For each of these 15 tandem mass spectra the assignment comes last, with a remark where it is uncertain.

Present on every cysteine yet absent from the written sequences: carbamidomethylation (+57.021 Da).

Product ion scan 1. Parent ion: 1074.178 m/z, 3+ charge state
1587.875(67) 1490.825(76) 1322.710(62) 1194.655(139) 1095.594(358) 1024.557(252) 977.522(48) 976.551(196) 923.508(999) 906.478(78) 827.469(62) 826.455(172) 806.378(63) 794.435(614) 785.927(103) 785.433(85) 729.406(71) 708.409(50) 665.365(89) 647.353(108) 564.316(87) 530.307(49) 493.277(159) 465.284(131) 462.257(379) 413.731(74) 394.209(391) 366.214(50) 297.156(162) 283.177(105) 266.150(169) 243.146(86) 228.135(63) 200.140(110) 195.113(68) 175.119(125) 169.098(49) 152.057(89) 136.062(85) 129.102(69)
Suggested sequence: KNS(+79.97)TLSITS(+79.97)NANNQPPAQVATPPAQQQVR - unlikely; KNST(+79.97)LSITS(+79.97)NANNQPPAQVATPPAQQQVR - unlikely; KNS(+79.97)TLS(+79.97)ITSNANNQPPAQVATPPAQQQVR - unlikely; KNSTLS(+79.97)ITS(+79.97)NANNQPPAQVATPPAQQQVR - unlikely
Positional isomers that this scan does not fully resolve.
Measured neutral mass: 3219.512 Da
Identified fragments (first sequence): 923.508 = y8 | 794.435 = y15²⁺ | 394.209 = internal-QPPA | 462.257 = y8²⁺ | 1095.594 = y10 | 1024.557 = y9 | 826.455 = y7 | 266.150 = internal-PPA | 297.156 = internal-PAQ | 493.277 = internal-PPAQV | 1194.655 = y11 | 175.119 = y1 | 200.140 = internal-QV-CO | 785.927 = y15-NH3²⁺ | 564.316 = internal-PPAQVA | 243.146 = b2 | 785.433 = y15-H2O²⁺ | 906.478 = y8-NH3 | 1490.825 = y14 | 413.731 = y7²⁺ | 729.406 = y6 | 195.113 = internal-PP | 1587.875 = y15 | 228.135 = internal-QV | 806.378 = b7-H2O | 1322.710 = y12 | 827.469 = b8-H3PO4 | 530.307 = y4 | 169.098 = internal-PA

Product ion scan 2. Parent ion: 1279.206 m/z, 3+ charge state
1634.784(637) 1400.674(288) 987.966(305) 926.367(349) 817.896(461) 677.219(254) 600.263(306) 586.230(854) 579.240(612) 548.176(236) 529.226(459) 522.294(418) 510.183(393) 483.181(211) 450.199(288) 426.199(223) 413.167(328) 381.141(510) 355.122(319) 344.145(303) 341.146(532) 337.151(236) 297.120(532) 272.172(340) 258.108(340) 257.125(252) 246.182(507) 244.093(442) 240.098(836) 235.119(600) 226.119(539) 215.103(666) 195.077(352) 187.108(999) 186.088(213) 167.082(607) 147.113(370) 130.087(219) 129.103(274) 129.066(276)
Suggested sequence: DVEQGAPS(+79.97)PGEEPQMNDPQDPHSSGLNQYEFEVK - probable
Mods: phosphorylation on S8; Bond coverage: 10 of 33; Measured neutral mass: 3834.596 Da
Identified fragments: 187.108 = a2 | 586.230 = internal-PQMND | 215.103 = b2 | 1634.784 = y14 | 226.119 = internal-GAP | 341.146 = internal-DPQ | 246.182 = y2 | 817.896 = y14²⁺ | 529.226 = b5 | 522.294 = y4 | 147.113 = y1 | 413.167 = internal-PGEE | 600.263 = b6 | 987.966 = y17²⁺ | 344.145 = b3 | 1400.674 = y12 | 129.103 = y1-H2O | 677.219 = internal-PS(+79.97)PGEE | 257.125 = internal-QGA | 548.176 = internal-PS(+79.97)PGE | 130.087 = y1-NH3

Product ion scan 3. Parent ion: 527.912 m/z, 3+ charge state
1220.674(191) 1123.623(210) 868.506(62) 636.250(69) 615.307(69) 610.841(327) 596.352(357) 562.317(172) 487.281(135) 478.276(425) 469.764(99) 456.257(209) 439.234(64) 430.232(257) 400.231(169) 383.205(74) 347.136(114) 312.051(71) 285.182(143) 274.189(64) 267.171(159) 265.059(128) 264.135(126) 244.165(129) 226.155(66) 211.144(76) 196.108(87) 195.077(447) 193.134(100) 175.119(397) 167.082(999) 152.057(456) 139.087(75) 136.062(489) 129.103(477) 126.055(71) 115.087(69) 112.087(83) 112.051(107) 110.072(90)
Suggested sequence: SRS(+79.97)PQPPHVEPDR - possible; S(+79.97)RSPQPPHVEPDR - possible
Positional isomers that this scan does not fully resolve.
Measured neutral mass: 1580.714 Da
Identified fragments (first sequence): 175.119 = y1 | 110.072 = immonium H | 112.087 = immonium R-NH3 | 636.250 = b5 | 615.307 = y5

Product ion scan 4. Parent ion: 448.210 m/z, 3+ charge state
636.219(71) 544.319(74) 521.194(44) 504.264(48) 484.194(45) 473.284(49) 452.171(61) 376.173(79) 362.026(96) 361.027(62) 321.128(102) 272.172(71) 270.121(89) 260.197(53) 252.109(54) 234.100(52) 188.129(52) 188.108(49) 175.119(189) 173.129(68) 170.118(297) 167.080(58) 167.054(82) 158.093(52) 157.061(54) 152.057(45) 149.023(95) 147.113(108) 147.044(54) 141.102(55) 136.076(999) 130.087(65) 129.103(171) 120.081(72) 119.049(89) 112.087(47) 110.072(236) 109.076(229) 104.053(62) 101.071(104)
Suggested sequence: TS(+79.97)PYQAAAQAVR - likely; TSPY(+79.97)QAAAQAVR - unlikely; T(+79.97)SPYQAAAQAVR - unlikely
Positional isomers that this scan does not fully resolve.
Measured neutral mass: 1341.608 Da
Identified fragments (first sequence): 136.076 = immonium Y | 175.119 = y1 | 101.071 = immonium Q | 544.319 = y5 | 158.093 = y1-NH3 | 473.284 = y4 | 112.087 = immonium R-NH3

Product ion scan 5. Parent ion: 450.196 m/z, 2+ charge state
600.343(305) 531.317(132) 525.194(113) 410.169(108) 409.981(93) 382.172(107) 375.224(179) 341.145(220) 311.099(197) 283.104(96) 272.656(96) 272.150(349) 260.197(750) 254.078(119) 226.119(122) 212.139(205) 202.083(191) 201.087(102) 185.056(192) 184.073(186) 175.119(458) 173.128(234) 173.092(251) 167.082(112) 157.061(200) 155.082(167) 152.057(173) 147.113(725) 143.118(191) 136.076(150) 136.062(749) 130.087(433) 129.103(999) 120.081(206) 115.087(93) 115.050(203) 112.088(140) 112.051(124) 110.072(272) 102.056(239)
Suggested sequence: SNS(+79.97)GVDLK - probable
Mods: phosphorylation on S3; Bond coverage: 5 of 7; Measured neutral mass: 898.377 Da
Identified fragments: 129.103 = y1-H2O | 260.197 = y2 | 147.113 = y1 | 130.087 = y1-NH3 | 341.145 = y6-NH3²⁺ | 185.056 = b2-NH3 | 202.083 = b2 | 184.073 = b2-H2O | 375.224 = y3 | 531.317 = y5

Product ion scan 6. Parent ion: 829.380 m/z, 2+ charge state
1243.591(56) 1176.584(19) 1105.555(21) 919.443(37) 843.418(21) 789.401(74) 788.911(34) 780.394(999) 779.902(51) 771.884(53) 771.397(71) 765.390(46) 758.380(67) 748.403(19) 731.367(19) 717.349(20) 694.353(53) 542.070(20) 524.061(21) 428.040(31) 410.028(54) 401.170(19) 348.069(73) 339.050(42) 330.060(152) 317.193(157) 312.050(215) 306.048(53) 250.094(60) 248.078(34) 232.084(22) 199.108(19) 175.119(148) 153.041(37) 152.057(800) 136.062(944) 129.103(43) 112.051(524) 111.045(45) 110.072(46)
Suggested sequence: S(+79.97)ASRASVTTPTSDAAR - likely; SAS(+79.97)RASVTTPTSDAAR - unlikely
Positional isomers that this scan does not fully resolve.
Measured neutral mass: 1656.745 Da
Identified fragments (first sequence): 780.394 = precursor-H3PO4²⁺ | 317.193 = y3 | 175.119 = y1 | 1243.591 = b13-H3PO4 | 919.443 = y9 | 843.418 = b9-H3PO4 | 1105.555 = y11 | 717.349 = y7 | 1176.584 = y12

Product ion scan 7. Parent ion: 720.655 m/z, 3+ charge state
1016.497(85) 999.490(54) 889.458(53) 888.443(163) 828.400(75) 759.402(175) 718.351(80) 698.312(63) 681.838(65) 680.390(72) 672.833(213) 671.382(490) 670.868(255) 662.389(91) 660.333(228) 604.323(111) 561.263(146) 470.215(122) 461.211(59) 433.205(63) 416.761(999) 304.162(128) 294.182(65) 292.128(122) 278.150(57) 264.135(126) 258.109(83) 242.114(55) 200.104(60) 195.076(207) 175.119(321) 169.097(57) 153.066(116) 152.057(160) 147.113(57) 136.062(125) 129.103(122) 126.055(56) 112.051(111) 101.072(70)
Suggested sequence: (+42.01)-ST(+79.97)PPPPDSATAQEVVQEER - likely; (+42.01)-S(+79.97)TPPPPDSATAQEVVQEER - unlikely; (+42.01)-STPPPPDS(+79.97)ATAQEVVQEER - unlikely
Positional isomers that this scan does not fully resolve.
Measured neutral mass: 2158.943 Da
Identified fragments (first sequence): 175.119 = y1 | 660.333 = y5 | 759.402 = y6 | 888.443 = y7 | 561.263 = y4 | 304.162 = y2 | 1016.497 = y8 | 828.400 = y15²⁺ | 101.072 = immonium Q | 433.205 = y3

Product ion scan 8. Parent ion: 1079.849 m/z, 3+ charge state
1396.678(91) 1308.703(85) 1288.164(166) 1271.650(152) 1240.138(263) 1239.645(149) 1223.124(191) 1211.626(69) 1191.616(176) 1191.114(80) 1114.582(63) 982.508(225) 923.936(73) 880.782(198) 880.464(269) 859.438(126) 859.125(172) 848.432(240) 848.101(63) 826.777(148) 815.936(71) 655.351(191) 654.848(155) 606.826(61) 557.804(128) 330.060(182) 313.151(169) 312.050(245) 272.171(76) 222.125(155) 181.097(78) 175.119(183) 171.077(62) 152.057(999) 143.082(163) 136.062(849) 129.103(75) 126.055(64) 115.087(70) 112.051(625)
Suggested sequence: AASTST(+79.97)PPPQQM(+15.99)SARPPQPPPPTTAVSASQR - possible; AASTS(+79.97)TPPPQQM(+15.99)SARPPQPPPPTTAVSASQR - unlikely; AAS(+79.97)TSTPPPQQM(+15.99)SARPPQPPPPTTAVSASQR - unlikely; AAST(+79.97)STPPPQQM(+15.99)SARPPQPPPPTTAVSASQR - unlikely
Positional isomers that this scan does not fully resolve.
Measured neutral mass: 3236.525 Da
Identified fragments (first sequence): 1240.138 = y24-CH4SO²⁺ M+1 | 1223.124 = y23²⁺ | 655.351 = y13²⁺ M+1 | 175.119 = y1 | 313.151 = b4-H2O | 143.082 = b2 | 222.125 = y4-H2O²⁺ | 654.848 = y13²⁺ | 1271.650 = y24²⁺ | 1239.645 = y24-CH4SO²⁺ | 557.804 = y11²⁺ | 1308.703 = y13 | 815.936 = y16²⁺ | 115.087 = a2 | 1211.626 = y12 | 1114.582 = y11

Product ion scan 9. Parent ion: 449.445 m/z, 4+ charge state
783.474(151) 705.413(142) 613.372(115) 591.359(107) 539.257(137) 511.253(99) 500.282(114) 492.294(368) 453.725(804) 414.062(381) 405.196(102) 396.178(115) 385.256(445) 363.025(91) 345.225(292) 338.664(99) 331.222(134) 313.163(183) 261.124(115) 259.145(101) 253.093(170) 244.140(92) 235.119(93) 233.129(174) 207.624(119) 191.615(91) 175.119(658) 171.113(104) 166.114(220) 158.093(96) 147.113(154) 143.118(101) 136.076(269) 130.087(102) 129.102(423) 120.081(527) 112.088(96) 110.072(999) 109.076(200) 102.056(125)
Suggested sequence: SRS(+79.97)PEHDPYEADRR - probable
Mods: phosphorylation on S3; Bond coverage: 6 of 13; Measured neutral mass: 1793.751 Da
Identified fragments: 110.072 = immonium H | 453.725 = y7²⁺ | 175.119 = y1 | 136.076 = immonium Y | 166.114 = y2²⁺ | 313.163 = b3-H3PO4 | 233.129 = internal-PY-CO | 253.093 = internal-HD | 539.257 = b5-H3PO4 | 331.222 = y2 | 102.056 = immonium E | 261.124 = internal-PY | 396.178 = b7-H3PO4²⁺ | 405.196 = y6²⁺ | 259.145 = y4²⁺ | 338.664 = b6-H3PO4²⁺ | 112.088 = immonium R-NH3 | 158.093 = y1-NH3 | 244.140 = b2

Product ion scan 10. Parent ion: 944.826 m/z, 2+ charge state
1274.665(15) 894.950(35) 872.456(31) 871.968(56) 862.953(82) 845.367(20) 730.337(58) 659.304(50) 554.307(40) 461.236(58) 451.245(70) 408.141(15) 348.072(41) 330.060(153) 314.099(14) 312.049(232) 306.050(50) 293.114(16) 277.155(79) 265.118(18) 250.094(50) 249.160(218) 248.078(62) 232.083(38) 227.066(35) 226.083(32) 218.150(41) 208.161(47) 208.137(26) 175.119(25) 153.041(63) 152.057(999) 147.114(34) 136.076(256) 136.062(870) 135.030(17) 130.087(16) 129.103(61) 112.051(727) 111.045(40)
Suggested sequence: LYEDES(+79.97)EDAT(+79.97)DNEAK - confident
Mods: phosphorylation on S6 and phosphorylation on T10; Bond coverage: 4 of 14; Measured neutral mass: 1887.637 Da
Identified fragments: 136.076 = immonium Y | 249.160 = a2 | 277.155 = b2 | 129.103 = y1-H2O | 461.236 = y4 | 730.337 = y7-H3PO4 | 659.304 = y6-H3PO4 | 218.150 = y2 | 147.114 = y1 | 845.367 = y8-H3PO4 | 130.087 = y1-NH3

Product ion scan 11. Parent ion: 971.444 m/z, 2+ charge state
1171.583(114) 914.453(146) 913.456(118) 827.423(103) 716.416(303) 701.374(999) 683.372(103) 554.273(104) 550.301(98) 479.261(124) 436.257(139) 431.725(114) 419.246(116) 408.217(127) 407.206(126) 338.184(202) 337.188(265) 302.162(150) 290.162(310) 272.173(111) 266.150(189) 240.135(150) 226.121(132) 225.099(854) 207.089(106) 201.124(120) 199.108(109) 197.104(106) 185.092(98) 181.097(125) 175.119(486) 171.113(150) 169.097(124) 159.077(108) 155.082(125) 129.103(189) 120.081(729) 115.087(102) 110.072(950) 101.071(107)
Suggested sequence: HSISFTSGLSGS(+79.97)PPGAGFR - probable
Mods: phosphorylation on S12; Bond coverage: 4 of 18; Measured neutral mass: 1940.873 Da
Identified fragments: 701.374 = y7 | 110.072 = immonium H | 225.099 = b2 | 120.081 = immonium F | 175.119 = y1 | 338.184 = b3 | 171.113 = internal-GL | 914.453 = y10-H3PO4 | 407.206 = b4-H2O | 155.082 = internal-PG | 201.124 = internal-SI | 1171.583 = y13-H3PO4 | 197.104 = a2 | 207.089 = b2-H2O | 554.273 = b5-H2O | 827.423 = y9-H3PO4

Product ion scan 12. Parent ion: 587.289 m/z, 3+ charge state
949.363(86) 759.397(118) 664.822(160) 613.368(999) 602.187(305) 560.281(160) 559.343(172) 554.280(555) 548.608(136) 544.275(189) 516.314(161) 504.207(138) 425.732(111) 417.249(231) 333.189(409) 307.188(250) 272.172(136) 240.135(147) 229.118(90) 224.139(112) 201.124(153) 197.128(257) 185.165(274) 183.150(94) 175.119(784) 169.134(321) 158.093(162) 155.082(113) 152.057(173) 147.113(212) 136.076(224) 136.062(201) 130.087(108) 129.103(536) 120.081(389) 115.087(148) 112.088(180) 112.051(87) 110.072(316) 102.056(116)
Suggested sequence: EPT(+79.97)PDLTDVVPVIER - likely; EPTPDLT(+79.97)DVVPVIER - unlikely
Positional isomers that this scan does not fully resolve.
Measured neutral mass: 1758.845 Da
Identified fragments (first sequence): 613.368 = y5 | 175.119 = y1 | 602.187 = b5-H2O | 307.188 = y5²⁺ | 417.249 = y3 | 544.275 = y14³⁺ | 112.088 = immonium R-NH3 | 158.093 = y1-NH3 | 516.314 = y4 | 102.056 = a1 | 949.363 = b8

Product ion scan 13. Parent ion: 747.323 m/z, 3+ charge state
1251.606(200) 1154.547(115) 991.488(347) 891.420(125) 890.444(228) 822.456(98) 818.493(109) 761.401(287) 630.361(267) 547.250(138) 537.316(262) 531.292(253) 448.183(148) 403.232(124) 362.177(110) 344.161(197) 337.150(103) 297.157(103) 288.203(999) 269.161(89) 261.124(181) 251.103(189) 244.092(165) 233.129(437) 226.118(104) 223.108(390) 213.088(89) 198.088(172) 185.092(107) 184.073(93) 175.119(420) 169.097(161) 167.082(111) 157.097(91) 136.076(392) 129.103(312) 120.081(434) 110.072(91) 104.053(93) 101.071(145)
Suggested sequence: SYS(+79.97)QVDQTPYTEMVQDLR - possible; SYSQVDQT(+79.97)PYTEMVQDLR - possible
Positional isomers that this scan does not fully resolve.
Measured neutral mass: 2238.947 Da
Identified fragments (first sequence): 288.203 = y2 | 233.129 = internal-PY-CO | 175.119 = y1 | 136.076 = immonium Y | 223.108 = a2 | 991.488 = y8 | 761.401 = y6 | 630.361 = y5 | 531.292 = y4 | 890.444 = y7 | 1251.606 = y10 | 251.103 = b2 | 261.124 = internal-PY | 244.092 = internal-DQ | 448.183 = b4-H3PO4 | 101.071 = immonium Q | 547.250 = b5-H3PO4 | 403.232 = y3 | 1154.547 = y9 | 104.053 = immonium M

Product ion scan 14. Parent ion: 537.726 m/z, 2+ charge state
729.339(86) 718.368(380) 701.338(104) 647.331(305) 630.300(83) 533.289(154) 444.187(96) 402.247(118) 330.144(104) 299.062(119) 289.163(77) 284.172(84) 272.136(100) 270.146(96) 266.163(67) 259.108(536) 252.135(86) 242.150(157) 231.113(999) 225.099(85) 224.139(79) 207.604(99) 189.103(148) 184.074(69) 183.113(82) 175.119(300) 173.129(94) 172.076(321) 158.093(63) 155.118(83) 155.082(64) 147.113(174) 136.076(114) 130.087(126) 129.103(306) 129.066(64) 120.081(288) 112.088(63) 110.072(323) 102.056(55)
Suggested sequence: (+42.01)-S(+79.97)FANMLNR - confident
Mods: acetylation on the N-terminus and phosphorylation on S1; Bond coverage: 6 of 7; Measured neutral mass: 1073.437 Da
Identified fragments: 259.108 = b2-H3PO4 | 718.368 = y6 | 647.331 = y5 | 175.119 = y1 | 120.081 = immonium F | 533.289 = y4 | 402.247 = y3 | 701.338 = y6-NH3 | 330.144 = b3-H3PO4 | 272.136 = y2-NH3 | 444.187 = b4-H3PO4 | 630.300 = y5-NH3 | 289.163 = y2 | 158.093 = y1-NH3 | 112.088 = immonium R-NH3

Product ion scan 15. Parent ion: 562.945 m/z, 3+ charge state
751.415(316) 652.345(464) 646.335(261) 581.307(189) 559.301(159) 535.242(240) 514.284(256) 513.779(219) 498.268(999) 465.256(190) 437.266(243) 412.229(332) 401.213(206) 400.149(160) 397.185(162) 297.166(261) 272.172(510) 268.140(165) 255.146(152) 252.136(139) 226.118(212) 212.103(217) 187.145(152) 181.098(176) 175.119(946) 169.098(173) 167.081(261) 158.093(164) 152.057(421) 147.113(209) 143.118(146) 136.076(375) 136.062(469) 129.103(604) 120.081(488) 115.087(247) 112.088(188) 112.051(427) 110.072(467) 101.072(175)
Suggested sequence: GGPATAAAAAVVAT(+79.97)PPER - probable
Mods: phosphorylation on T14; Bond coverage: 4 of 17; Measured neutral mass: 1685.813 Da
Identified fragments: 498.268 = y4 | 175.119 = y1 | 652.345 = y6-H3PO4 | 751.415 = y7-H3PO4 | 212.103 = b3 | 226.118 = internal-GPA | 401.213 = y3 | 581.307 = y5-H3PO4 | 112.088 = immonium R-NH3 | 158.093 = y1-NH3

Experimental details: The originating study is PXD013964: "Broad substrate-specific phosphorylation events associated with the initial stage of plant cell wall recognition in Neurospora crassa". Sampled organism(s): Neurospora crassa. Mycelia lysed, reduced, alkylated, trypsin digested, C18 desalted; 200 µg peptides enriched for phosphopeptides by Fe3+-NTA IMAC; label-free LC-MS/MS on Q Exactive (HF) for global and phospho-proteome. Protease: trypsin.